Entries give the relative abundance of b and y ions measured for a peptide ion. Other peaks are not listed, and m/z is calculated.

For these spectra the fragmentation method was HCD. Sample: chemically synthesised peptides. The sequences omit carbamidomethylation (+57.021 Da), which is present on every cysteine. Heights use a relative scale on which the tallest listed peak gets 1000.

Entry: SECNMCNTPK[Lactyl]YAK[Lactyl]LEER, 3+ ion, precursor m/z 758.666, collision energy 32
175.119: 828 [y1+]
217.082: 271 [b2+]
273.648: 35 [y4++]
304.162: 519 [y2+]
373.706: 59 [y5++]
409.224: 32 [y6++]
433.204: 291 [y3+]
490.756: 114 [y7++]
546.288: 619 [y4+]
590.814: 47 [y8++]
639.340: 693 [y9++]
647.747: 23 [b10++]
689.864: 47 [y10++]
729.278: 9 [b11++]
746.404: 508 [y5+]
817.441: 1000 [y6+]
896.270: 74 [b7+]
980.505: 802 [y7+]
1180.621: 132 [y8+]
1277.674: 684 [y9+]

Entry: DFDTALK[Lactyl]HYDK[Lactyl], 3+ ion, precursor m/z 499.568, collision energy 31
110.071: 309 [y1++]
263.103: 402 [b2+]
317.645: 20 [y4++]
334.161: 374 [y2+]
378.130: 74 [b3+]
417.703: 174 [y5++]
474.245: 423 [y6++]
497.224: 461 [y3+]
509.764: 551 [y7++]
560.288: 311 [y8++]
617.801: 1000 [y9++]
634.283: 479 [y4+]
691.335: 92 [y10++]
834.399: 629 [y5+]
947.483: 519 [y6+]
1018.520: 317 [y7+]
1119.568: 21 [y8+]
1163.537: 10 [b9+]

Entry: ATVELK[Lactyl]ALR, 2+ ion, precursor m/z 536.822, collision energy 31
173.092: 370 [b2+]
175.119: 442 [y1+]
272.160: 64 [b3+]
280.182: 37 [y4++]
288.203: 163 [y2+]
336.724: 69 [y5++]
357.705: 9 [b6++]
359.240: 409 [y3+]
401.203: 136 [b4+]
450.779: 93 [y7++]
514.287: 24 [b5+]
559.356: 410 [y4+]
672.440: 715 [y5+]
801.483: 1000 [y6+]
900.551: 528 [y7+]
1001.599: 24 [y8+]

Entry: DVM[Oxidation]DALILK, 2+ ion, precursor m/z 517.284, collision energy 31
147.113: 654 [y1+]
215.103: 725 [b2+]
260.197: 603 [y2+]
362.138: 238 [b3+]
373.281: 186 [y3+]
410.236: 116 [y7++]
459.770: 109 [y8++]
477.165: 81 [b4+]
486.365: 137 [y4+]
548.202: 56 [b5+]
557.402: 187 [y5+]
661.286: 62 [b6+]
672.429: 540 [y6+]
774.370: 11 [b7+]
819.464: 1000 [y7+]
887.454: 7 [b8+]

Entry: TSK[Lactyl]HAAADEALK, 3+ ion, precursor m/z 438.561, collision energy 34
147.113: 1000 [y1+]
260.197: 207 [y2+]
370.190: 90 [b7++]
460.277: 144 [y4+]
463.241: 265 [y9++]
492.225: 134 [b9++]
526.262: 116 [b4+]
563.299: 262 [y10++]
606.815: 143 [y11++]
646.341: 183 [y6+]
717.378: 167 [y7+]
788.415: 235 [y8+]

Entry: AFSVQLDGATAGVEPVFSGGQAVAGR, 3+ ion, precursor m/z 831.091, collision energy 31
175.119: 88 [y1+]
232.140: 16 [y2+]
301.174: 21 [y6++]
303.178: 60 [y3+]
306.145: 3 [b3+]
473.283: 4 [y5+]
475.246: 7 [y10++]
637.828: 14 [y13++]
715.385: 3 [y8+]
801.915: 29 [y17++]
802.417: 99 [y9+]
818.404: 3 [b8+]
837.434: 23 [y18++]
865.945: 274 [y19++]
889.441: 110 [b9+]
923.458: 1000 [y20++]
1044.029: 14 [y22++]
1061.526: 54 [b11+]
1093.564: 3 [y23++]
1118.548: 18 [b12+]
1137.080: 24 [y24++]
1443.711: 3 [b15+]
1730.882: 29 [y19+]
1845.909: 67 [y20+]

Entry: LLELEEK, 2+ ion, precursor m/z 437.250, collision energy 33
147.113: 487 [y1+]
227.175: 313 [b2+]
276.155: 621 [y2+]
356.218: 126 [b3+]
380.708: 11 [y6++]
405.198: 269 [y3+]
518.282: 520 [y4+]
647.325: 1000 [y5+]
760.409: 999 [y6+]

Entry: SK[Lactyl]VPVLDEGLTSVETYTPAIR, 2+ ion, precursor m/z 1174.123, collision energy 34
175.119: 576 [y1+]
288.155: 1000 [b2+]
288.203: 54 [y2+]
387.224: 391 [b3+]
456.293: 291 [y4+]
557.341: 134 [y5+]
821.452: 195 [y7+]
950.494: 243 [y8+]
1049.563: 114 [y9+]
1136.595: 275 [y10+]
1237.642: 445 [y11+]
1350.726: 71 [y12+]
1407.748: 265 [y13+]
1536.790: 268 [y14+]
1651.817: 255 [y15+]
1764.901: 201 [y16+]
1961.023: 179 [y18+]

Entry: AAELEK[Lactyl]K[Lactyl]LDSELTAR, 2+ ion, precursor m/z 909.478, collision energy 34
143.081: 401 [b2+]
175.119: 284 [y1+]
246.156: 115 [y2+]
272.124: 568 [b3+]
347.204: 189 [y3+]
385.208: 158 [b4+]
460.288: 229 [y4+]
514.251: 103 [b5+]
514.287: 16 [b8++]
589.330: 108 [y5+]
652.856: 63 [y10++]
676.362: 595 [y6+]
714.367: 93 [b6+]
791.389: 708 [y7+]
904.473: 997 [y8+]
914.483: 153 [b7+]
1027.567: 19 [b8+]
1104.589: 1000 [y9+]
1304.706: 676 [y10+]
1433.748: 415 [y11+]
1546.832: 107 [y12+]
1675.875: 13 [y13+]